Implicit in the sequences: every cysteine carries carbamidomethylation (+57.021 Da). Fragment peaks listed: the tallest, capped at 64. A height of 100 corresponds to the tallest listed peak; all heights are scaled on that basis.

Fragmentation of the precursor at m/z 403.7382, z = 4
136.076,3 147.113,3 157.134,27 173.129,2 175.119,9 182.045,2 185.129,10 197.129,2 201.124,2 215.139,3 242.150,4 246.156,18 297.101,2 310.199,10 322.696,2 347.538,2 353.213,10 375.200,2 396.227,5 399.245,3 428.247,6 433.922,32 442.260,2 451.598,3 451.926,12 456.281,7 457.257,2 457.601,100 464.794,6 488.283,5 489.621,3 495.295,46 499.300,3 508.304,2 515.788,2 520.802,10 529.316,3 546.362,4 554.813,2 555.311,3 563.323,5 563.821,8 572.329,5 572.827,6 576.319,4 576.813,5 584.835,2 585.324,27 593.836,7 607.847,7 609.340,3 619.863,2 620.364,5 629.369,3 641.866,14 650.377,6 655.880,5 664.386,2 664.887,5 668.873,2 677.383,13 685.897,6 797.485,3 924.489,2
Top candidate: GALALEEKRRLEAR
Assignment confidence: 0.99
Elemental formula: C68H122N24O21 | Calculated mass: 1610.9216 Da | Mass error: +1.3 ppm | Cleavages seen: 11 of 13 | Protein match: Myosin-9 (MYH9, P35579) | Location: 1717-1730 | Taxon: Homo sapiens
Annotated peaks:
136.076,3[unknown] 147.113,3[unknown] 157.134,27[AL-CO internal] 173.129,2[unknown] 175.119,9[y(1)] 182.045,2[unknown] 185.129,10[AL internal] 197.129,2[unknown] 201.124,2[unknown] 215.139,3[unknown] 242.150,4[b(3)] 246.156,18[y(2)] 297.101,2[unknown] 310.199,10[y(7)^3] 322.696,2[y(5)^2] 347.538,2[unknown] 353.213,10[y(8)^3] 375.200,2[y(3)] 396.227,5[y(9)^3] 399.245,3[unknown] 428.247,6[unknown] 433.922,32[y(10)^3] 442.260,2[unknown] 451.598,3[unknown] 451.926,12[unknown] 456.281,7[y(7)-NH3^2] 457.257,2[unknown] 457.601,100[y(11)^3] 464.794,6[y(7)^2] 488.283,5[y(4)] 489.621,3[unknown] 495.295,46[y(12)^3] 499.300,3[unknown] 508.304,2[unknown] 515.788,2[unknown] 520.802,10[y(8)-NH3^2] 529.316,3[y(8)^2] 546.362,4[unknown] 554.813,2[unknown] 555.311,3[b(6)] 563.323,5[unknown] 563.821,8[unknown] 572.329,5[unknown] 572.827,6[unknown] 576.319,4[unknown] 576.813,5[unknown] 584.835,2[y(9)-H2O^2] 585.324,27[y(9)-NH3^2] 593.836,7[y(9)^2] 607.847,7[unknown] 609.340,3[unknown] 619.863,2[unknown] 620.364,5[unknown] 629.369,3[unknown] 641.866,14[y(10)-NH3^2] 650.377,6[y(10)^2] 655.880,5[unknown] 664.386,2[unknown] 664.887,5[unknown] 668.873,2[unknown] 677.383,13[y(11)-NH3^2] 685.897,6[y(11)^2] 797.485,3[unknown] 924.489,2[unknown]

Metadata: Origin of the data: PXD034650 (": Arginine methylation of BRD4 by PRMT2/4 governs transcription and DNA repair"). The sample derives from Homo sapiens. Conditions of this sample: strain: HEK293T; material: Myc-BRD4 immunoprecipitate gel band; genotype: overexpression of Myc-BRD4. The proteins had been digested by trypsin. Measured on Orbitrap Fusion Lumos (HCD).